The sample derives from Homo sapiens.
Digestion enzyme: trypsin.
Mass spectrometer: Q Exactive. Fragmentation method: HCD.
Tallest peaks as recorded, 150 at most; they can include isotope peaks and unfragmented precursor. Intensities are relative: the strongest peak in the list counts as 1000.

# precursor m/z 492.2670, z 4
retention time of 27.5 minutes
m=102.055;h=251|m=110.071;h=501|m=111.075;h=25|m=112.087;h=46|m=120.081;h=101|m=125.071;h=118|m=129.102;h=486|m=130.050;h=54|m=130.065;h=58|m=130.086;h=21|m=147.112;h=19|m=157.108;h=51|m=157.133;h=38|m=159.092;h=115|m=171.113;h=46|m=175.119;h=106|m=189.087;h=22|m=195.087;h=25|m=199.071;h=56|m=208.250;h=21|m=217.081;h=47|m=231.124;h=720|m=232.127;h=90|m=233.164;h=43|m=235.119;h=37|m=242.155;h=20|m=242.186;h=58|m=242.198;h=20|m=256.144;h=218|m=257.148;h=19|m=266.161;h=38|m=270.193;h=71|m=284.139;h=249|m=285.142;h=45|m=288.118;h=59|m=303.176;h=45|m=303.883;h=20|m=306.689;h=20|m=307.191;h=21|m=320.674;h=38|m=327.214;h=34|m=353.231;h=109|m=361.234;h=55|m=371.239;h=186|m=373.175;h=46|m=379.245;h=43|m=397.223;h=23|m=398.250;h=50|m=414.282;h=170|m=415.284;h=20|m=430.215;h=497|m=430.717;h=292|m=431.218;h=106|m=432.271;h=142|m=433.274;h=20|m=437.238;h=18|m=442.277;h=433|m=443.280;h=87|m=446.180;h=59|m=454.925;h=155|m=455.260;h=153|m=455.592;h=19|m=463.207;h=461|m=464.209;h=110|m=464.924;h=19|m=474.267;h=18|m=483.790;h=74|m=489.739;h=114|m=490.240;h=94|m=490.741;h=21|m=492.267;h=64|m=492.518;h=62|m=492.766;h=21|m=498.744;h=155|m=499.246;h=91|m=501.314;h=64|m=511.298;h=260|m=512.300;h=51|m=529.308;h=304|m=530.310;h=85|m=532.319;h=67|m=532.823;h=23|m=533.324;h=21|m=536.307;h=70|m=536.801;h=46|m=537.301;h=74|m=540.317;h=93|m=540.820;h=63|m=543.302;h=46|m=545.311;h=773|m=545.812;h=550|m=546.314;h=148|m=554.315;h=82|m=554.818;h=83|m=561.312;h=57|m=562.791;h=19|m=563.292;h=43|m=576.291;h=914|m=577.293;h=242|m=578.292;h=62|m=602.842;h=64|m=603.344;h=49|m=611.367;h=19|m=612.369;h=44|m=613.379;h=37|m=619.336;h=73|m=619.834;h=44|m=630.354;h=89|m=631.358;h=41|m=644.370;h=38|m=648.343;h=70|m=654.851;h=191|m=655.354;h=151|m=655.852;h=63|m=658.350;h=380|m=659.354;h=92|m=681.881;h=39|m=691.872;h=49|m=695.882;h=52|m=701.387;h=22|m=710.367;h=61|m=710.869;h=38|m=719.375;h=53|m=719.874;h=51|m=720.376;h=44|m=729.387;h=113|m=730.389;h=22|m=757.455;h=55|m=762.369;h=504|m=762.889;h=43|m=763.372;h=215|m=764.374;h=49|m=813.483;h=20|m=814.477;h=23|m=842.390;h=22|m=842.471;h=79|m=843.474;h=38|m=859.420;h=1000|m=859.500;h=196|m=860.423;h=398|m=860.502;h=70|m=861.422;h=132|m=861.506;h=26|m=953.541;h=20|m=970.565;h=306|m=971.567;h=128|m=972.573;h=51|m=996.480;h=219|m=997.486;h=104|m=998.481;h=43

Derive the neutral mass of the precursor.
1965.039 Da, calculated as (m/z − 1.00728) × 4.

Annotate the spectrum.
ion	m/z
y1	175.119
y2	303.176
y3	463.207
y4	576.291
y5	762.369
y6	859.420
y6²⁺	430.215
y7	996.480
y7²⁺	498.744
y8²⁺	562.791
y9²⁺	619.336
y10²⁺	654.851
y11²⁺	719.375
y12²⁺	762.889
b2	270.193
b3	371.239
b4	442.277
b5	529.308
b6	658.350
b7	729.387
b8	842.471
b9	970.565
b10²⁺	554.315
b11²⁺	602.842
b12²⁺	695.882
y1-H2O	157.108
y3-NH3	446.180
y5-NH3²⁺	373.175
y6-NH3	842.390
y11-H2O²⁺	710.367
b3-H2O	353.231
b5-H2O	511.298
b6-H2O²⁺	320.674
b9-NH3	953.541
b10-H2O²⁺	545.311
a2	242.198
a4	414.282
a5	501.314
a6	630.354
a7	701.387
a8	814.477
parent⁴⁺	492.267
internal SE-CO	189.087
internal SE-H2O	199.071
internal SE	217.081
internal HP	235.119
internal LK	242.186
internal PW-CO	256.144
internal KH	266.161
internal PW	284.139
internal ASE	288.118
internal LKH	379.245
internal PWI	397.223
E immonium	102.055
H immonium	110.071
R-NH3 immonium	112.087
W immonium	159.092
H immonium 13C	111.075
internal PW-CO 13C	257.148
internal PW 13C	285.142
a4 13C	415.284
y6²⁺ 13C	430.717
y6²⁺ 13C2	431.218
b4 13C	443.280
y3 13C	464.209
parent⁴⁺ 13C	492.518
parent⁴⁺ 13C2	492.766
y7²⁺ 13C	499.246
b5-H2O 13C	512.300
b5 13C	530.310
b10-H2O²⁺ 13C	545.812
b10-H2O²⁺ 13C2	546.314
b10²⁺ 13C	554.818
y4 13C	577.293
y4 13C2	578.292
b11²⁺ 13C	603.344
y9²⁺ 13C	619.834
a6 13C	631.358
y10²⁺ 13C	655.354
y10²⁺ 13C2	655.852
b6 13C	659.354
y11-H2O²⁺ 13C	710.869
y11²⁺ 13C	719.874
y11²⁺ 13C2	720.376
b7 13C	730.389
y5 13C	763.372
y5 13C2	764.374
b8 13C	843.474
y6 13C	860.423
y6 13C2	861.422
b9 13C	971.567
b9 13C2	972.573
y7 13C	997.486
y7 13C2	998.481

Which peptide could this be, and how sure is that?
RITASEALKHPWIC(cam)QR (0.99)

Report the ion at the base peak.
You are looking at y6 at m/z 859.420, which corresponds to the last 6 residues (PWICQR), charge 1+.